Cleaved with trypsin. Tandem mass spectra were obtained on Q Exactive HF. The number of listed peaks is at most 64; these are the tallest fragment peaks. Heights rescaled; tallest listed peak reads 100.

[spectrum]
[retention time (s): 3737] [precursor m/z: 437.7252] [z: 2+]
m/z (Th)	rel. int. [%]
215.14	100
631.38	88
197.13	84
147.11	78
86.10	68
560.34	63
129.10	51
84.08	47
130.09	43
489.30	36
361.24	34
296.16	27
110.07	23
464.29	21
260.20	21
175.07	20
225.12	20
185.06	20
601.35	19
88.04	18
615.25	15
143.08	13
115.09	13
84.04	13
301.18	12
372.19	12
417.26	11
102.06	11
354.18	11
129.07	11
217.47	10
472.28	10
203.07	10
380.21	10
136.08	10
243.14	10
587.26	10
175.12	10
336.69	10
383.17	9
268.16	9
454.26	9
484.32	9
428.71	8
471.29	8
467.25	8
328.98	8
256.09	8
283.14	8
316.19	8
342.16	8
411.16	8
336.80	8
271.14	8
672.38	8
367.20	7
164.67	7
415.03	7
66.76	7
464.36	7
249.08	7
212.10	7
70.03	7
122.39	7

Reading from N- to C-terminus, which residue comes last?
K (lysine).

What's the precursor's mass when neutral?
Evaluating 2 × (m/z − 1.00728) gives 873.436 Da.

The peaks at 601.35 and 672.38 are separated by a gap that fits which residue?
For a gap of 71.03, the match is alanine (A), with residue mass 71.04.

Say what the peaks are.
147.11 (y1+), 260.20 (y2+), 464.29 (y4+), 601.35 (y5+), 301.18 (y5++), 672.38 (y6+), 336.69 (y6++), 380.21 (y7++), 203.07 (b2+), 411.16 (b4+), 615.25 (b6+), 129.10 (y1-H2O+), 130.09 (y1-NH3+), 185.06 (b2-H2O+), 256.09 (b3-H2O+), 88.04 (a1+), 175.07 (a2+), 383.17 (a4+), 587.26 (a6+), 428.71 (prec-H2O++), 84.08 (K-NH3 immonium), 86.10 (L/I immonium), 110.07 (H immonium)

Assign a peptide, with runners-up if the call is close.
DSAHGFLK - confident, 99%

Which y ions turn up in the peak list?
y1, y2, y4, y5, y6 and y7.

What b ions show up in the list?
b2, b4 and b6.

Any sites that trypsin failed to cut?
No missed cleavages.

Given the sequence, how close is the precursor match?
Theory gives m/z 437.7245; the error is then +1.6 ppm.